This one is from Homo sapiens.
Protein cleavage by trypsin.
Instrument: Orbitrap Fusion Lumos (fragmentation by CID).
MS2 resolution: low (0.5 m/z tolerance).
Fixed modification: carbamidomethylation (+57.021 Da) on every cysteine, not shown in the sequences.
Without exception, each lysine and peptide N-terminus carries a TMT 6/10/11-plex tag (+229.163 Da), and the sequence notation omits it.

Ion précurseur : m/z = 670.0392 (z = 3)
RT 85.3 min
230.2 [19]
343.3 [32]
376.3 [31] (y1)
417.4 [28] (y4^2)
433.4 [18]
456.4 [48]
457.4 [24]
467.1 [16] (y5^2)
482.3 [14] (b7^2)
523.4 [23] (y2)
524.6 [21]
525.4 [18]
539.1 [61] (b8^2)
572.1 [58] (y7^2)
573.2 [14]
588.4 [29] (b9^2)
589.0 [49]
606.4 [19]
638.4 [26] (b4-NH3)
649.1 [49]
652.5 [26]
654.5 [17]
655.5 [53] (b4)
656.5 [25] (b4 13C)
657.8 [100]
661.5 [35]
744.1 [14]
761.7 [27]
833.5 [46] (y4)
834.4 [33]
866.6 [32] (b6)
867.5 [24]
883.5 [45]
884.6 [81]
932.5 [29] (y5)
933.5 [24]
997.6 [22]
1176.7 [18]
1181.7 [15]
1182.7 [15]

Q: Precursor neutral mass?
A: 2007.096 Da = 3 × (m/z − 1.00728).

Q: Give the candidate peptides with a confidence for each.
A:
  TPVQPNPIVYM(ox)M(ox)K (0.99)

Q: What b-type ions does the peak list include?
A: b4, b6, b7, b8 and b9.

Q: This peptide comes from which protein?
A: NADH dehydrogenase [ubiquinone] 1 beta subcomplex subunit 10 (NDUFB10, O96000), residues 17 to 29.

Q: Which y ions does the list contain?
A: y1, y2, y4, y5 and y7.